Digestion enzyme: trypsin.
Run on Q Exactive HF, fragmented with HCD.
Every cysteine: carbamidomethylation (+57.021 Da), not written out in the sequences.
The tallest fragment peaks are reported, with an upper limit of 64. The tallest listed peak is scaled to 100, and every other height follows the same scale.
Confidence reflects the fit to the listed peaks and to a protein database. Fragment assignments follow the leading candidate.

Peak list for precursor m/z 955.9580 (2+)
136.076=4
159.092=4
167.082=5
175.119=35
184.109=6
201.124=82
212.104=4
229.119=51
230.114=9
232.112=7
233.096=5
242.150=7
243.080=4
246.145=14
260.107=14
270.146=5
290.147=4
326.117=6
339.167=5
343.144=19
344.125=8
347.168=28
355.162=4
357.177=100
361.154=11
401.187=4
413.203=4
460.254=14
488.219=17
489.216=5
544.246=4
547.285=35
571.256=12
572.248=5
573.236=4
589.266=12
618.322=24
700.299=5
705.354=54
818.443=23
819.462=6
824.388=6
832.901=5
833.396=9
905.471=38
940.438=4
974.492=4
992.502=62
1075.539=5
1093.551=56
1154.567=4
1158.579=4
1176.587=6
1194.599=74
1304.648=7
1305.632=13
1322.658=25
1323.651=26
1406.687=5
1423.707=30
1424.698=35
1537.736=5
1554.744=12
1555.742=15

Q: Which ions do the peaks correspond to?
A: y1 +R (175.119), y2 +D (290.147), y3 +G (347.168), y4 +L (460.254), y5 +S (547.285), y6 +A (618.322), y7 +S (705.354), y8 +L (818.443), y9 +S (905.471), y10 +S (992.502), y11 +T (1093.551), y12 +T (1194.599), y13 +Q (1322.658), y14 +T (1423.707), y15 +M (1554.744), b2 +DI (229.119), b3 +Q (357.177), b4 +M (488.219), b5 +T (589.266), y10-H2O (974.492), y11-H2O (1075.539), y12-H2O (1176.587), y13-H2O (1304.648), y13-NH3 (1305.632), y14-NH3 (1406.687), y16-H2O++ (832.901), y16-NH3++ (833.396), b3-H2O (339.167), b5-H2O (571.256), b6-NH3 (700.299), a2 (201.124), int(TQ-H2O) (212.104), int(TQ) (230.114), int(QM-CO) (232.112), int(MT) (233.096), int(IQ) (242.150), int(QM) (260.107), int(QMT-H2O) (343.144), int(QMT) (361.154), int(QMTQ) (489.216), y13 13C (1323.651), y15 13C (1555.742)

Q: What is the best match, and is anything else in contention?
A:
  DIQMTQTTSSLSASLGDR (99%)

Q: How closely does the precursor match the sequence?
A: The error is -1.9 ppm, given a calculated m/z of 955.9598.